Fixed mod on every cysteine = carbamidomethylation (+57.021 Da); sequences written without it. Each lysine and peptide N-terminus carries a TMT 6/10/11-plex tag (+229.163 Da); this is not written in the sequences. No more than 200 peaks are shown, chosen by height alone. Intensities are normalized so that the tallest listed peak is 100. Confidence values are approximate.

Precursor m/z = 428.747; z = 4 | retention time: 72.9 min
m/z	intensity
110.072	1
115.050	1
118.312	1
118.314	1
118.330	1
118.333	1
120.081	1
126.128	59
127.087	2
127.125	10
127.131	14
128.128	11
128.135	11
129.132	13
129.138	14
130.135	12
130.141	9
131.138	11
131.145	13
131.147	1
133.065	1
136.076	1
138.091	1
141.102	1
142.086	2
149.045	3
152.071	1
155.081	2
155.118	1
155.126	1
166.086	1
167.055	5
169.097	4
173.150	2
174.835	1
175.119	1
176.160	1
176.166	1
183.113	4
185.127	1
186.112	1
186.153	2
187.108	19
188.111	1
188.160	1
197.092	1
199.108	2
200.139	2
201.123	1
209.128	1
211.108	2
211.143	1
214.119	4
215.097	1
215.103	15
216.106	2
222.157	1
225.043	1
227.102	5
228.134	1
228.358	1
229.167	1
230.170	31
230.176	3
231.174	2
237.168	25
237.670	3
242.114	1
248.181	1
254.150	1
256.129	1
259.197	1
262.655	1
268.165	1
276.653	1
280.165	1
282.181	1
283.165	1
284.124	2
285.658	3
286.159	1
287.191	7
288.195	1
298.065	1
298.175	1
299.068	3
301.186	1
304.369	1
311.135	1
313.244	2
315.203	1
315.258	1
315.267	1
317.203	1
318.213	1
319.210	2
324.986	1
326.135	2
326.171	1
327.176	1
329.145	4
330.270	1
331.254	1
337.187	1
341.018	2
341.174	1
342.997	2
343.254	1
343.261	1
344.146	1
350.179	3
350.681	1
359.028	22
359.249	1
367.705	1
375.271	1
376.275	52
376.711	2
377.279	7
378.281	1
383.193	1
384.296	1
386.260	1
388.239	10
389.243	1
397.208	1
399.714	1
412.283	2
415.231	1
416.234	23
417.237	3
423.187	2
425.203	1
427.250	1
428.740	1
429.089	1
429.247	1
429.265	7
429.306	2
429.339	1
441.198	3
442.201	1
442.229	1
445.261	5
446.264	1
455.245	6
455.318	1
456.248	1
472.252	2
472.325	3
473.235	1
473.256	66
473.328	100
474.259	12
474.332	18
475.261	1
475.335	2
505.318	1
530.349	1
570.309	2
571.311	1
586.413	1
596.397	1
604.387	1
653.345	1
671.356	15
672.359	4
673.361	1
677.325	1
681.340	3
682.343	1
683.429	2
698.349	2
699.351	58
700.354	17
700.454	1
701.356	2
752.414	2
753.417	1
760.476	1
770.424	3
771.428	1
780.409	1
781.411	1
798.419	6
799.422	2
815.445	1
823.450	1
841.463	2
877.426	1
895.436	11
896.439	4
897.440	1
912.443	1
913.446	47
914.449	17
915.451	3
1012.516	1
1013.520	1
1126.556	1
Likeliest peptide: GEGPEVDVNLPK [99%]
Chemical formula: C70[13C]8H128N16[15N]2O24
Calculated monoisotopic mass: 1710.9558 Da
Backbone bonds with an ion: 11 of 11
Source protein: Neuroblast differentiation-associated protein AHNAK (AHNAK, Q09666)
Species: Homo sapiens
Fragment matches: 473.328 = y2, 473.256 = b3, 126.128 = reporter ion, 699.351 = b5, 376.275 = y1, 913.446 = b7, 230.170 = cleaved tag, 237.168 = y2++, 416.234 = b2, 187.108 = VD-CO internal, 474.332 = y2 isotope, 914.449 = b7 isotope, 700.354 = b5 isotope, 671.356 = a5, 215.103 = VD internal, 127.131 = reporter ion, 129.138 = reporter ion, 129.132 = reporter ion, 131.145 = reporter ion, 130.135 = reporter ion, 474.259 = b3 isotope, 131.138 = reporter ion, 128.128 = reporter ion, 128.135 = reporter ion, 895.436 = b7-H2O, 127.125 = reporter ion, 388.239 = a2, 130.141 = reporter ion, 377.279 = y1 isotope, 287.191 = b1, 798.419 = b6, 455.245 = b3-H2O, 445.261 = a3, 227.102 = PE internal, 896.439 = b7-H2O isotope, 214.119 = VN internal, 672.359 = a5 isotope, 329.145 = DVN internal, 915.451 = b7 2nd isotope, 770.424 = a6, 417.237 = b2 isotope, 441.198 = PEVD internal, 681.340 = b5-H2O, 237.670 = y2++ isotope, 570.309 = b4, 701.356 = b5 2nd isotope, 231.174 = cleaved tag isotope, 155.081 = GP internal, 200.139 = NL-CO internal, 799.422 = b6 isotope, 284.124 = EGP internal, 326.135 = EVD-H2O internal, 475.335 = y2 2nd isotope, 127.087 = GP-CO internal, 199.108 = PE-CO internal, 683.429 = y4-NH3, 216.106 = VD internal isotope, 211.143 = LP internal, 586.413 = y3, 188.111 = VD-CO internal isotope, 1012.516 = b8, 259.197 = a1, 359.249 = y1-NH3, 780.409 = b6-H2O, 389.243 = a2 isotope, 228.134 = NL internal, 475.261 = b3 2nd isotope, 455.318 = y2-H2O, 682.343 = b5-H2O isotope, 326.171 = PEV internal, 771.428 = a6 isotope, 456.248 = b3-H2O isotope, 442.229 = DVNL internal, 897.440 = b7-H2O 2nd isotope, 442.201 = PEVD internal isotope, 378.281 = y1 2nd isotope, 700.454 = y4, 446.264 = a3 isotope, 288.195 = b1 isotope, 1013.520 = b8 isotope, 1126.556 = b9, 571.311 = b4 isotope, 344.146 = EVD internal, 131.147 = reporter ion, 383.193 = GPEV internal, 781.411 = b6-H2O isotope, 673.361 = a5 2nd isotope

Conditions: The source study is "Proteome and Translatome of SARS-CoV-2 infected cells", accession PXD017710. The sample was sourced from Homo sapiens. Recorded for this sample: run type: fraction series; material: cells; fraction: 3. The digest was prepared with trypsin. MS instrument: Q Exactive HF | fragmentation: HCD.